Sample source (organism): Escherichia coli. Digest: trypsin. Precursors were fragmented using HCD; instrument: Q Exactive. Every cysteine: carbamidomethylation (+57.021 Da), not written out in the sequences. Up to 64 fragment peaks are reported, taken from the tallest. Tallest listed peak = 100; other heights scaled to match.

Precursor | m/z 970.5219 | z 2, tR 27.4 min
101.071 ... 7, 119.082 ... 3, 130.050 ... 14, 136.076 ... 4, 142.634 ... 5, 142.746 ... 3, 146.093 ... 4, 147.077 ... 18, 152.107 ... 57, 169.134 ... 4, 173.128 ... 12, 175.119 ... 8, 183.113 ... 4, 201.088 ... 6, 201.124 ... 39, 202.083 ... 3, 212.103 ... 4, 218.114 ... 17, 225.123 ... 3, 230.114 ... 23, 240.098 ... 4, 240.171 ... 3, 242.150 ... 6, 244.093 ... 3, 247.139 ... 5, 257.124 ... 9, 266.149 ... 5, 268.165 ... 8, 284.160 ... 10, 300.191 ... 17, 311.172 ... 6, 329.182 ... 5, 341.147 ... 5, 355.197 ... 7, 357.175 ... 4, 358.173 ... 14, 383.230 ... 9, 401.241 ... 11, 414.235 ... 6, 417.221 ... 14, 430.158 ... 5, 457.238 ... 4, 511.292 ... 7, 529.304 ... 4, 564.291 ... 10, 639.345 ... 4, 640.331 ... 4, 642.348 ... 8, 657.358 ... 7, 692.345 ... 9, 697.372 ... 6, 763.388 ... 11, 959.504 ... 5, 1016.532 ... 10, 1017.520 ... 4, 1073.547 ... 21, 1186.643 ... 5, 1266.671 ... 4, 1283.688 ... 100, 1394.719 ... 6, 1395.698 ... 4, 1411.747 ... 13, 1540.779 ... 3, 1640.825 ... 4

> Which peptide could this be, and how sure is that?
* SLVTQQPLGGK[+68.0262]AQFGGQR - 0.90

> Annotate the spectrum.
immonium Q 101.07 | a2 173.13 | y1 175.12 | b2-H2O 183.11 | b2 201.12 | internal TQ-H2O 212.10 | internal TQ 230.11 | internal K[+68.0262]A-CO 240.17 | internal QQ 257.12 | internal K[+68.0262]A 268.17 | b3 300.19 | internal GGK[+68.0262] 311.17 | internal VTQ 329.18 | internal TQQ 358.17 | b4-H2O 383.23 | b4 401.24 | y4 417.22 | internal VTQQ 457.24 | b5-H2O 511.29 | b5 529.30 | y5 564.29 | b6-H2O 639.35 | b6-NH3 640.33 | y12^2 642.35 | b6 657.36 | y6 692.35 | y7 763.39 | y8 959.50 | y9 1016.53 | y10 1073.55 | y11 1186.64 | y12-NH3 1266.67 | y12 1283.69 | y13-NH3 1394.72 | y13 1411.75

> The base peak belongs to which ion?
m/z 1283.688 is y12: the last 12 residues (PLGGKAQFGGQR), charge 1+.

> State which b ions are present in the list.
b2, b3, b4, b5 and b6.